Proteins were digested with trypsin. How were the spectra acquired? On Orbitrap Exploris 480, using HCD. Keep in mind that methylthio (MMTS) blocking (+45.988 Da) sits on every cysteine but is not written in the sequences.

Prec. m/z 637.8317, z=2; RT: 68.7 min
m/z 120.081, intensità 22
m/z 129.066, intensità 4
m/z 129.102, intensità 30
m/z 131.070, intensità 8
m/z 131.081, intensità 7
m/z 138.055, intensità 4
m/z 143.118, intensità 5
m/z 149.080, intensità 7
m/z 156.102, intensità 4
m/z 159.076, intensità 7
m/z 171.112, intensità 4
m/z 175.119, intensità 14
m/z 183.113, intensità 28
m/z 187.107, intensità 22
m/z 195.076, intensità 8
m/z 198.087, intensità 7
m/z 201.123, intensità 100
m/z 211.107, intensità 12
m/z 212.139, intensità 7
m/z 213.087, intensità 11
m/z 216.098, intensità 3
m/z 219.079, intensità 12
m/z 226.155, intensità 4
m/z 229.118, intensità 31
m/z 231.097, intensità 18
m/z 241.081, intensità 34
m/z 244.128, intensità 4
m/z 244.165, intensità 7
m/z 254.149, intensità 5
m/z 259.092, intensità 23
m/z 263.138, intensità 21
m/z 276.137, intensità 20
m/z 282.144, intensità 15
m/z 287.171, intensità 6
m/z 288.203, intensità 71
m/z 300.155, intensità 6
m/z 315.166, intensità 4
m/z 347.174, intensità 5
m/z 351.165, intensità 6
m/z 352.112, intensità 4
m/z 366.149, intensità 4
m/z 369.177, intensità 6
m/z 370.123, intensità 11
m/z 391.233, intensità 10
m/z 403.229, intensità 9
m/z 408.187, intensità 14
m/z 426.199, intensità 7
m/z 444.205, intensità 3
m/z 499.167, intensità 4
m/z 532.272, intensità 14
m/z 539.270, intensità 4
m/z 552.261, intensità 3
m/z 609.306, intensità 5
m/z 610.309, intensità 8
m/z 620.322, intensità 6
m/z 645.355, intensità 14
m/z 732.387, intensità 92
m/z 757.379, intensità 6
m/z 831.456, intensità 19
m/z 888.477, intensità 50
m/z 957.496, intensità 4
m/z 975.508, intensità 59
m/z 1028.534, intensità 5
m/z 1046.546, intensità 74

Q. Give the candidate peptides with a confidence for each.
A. EVASGVSIEDIR (99%)

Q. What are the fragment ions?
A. 131.081 int(AS-28) | 143.118 int(VA-28) | 159.076 int(AS) | 171.112 int(VA) | 175.119 y1 | 187.107 int(VS) | 198.087 int(ASG-18) | 201.123 a2 | 211.107 b2-18 | 216.098 int(ASG) | 229.118 b2 | 244.128 int(SGV) | 282.144 b3-18 | 288.203 y2 | 300.155 b3 | 315.166 int(VASG) | 369.177 b4-18 | 403.229 y3 | 426.199 b5-18 | 444.205 b5 | 532.272 y4 | 645.355 y5 | 732.387 y6 | 831.456 y7 | 888.477 y8 | 957.496 y9-18 | 975.508 y9 | 1028.534 y10-18 | 1046.546 y10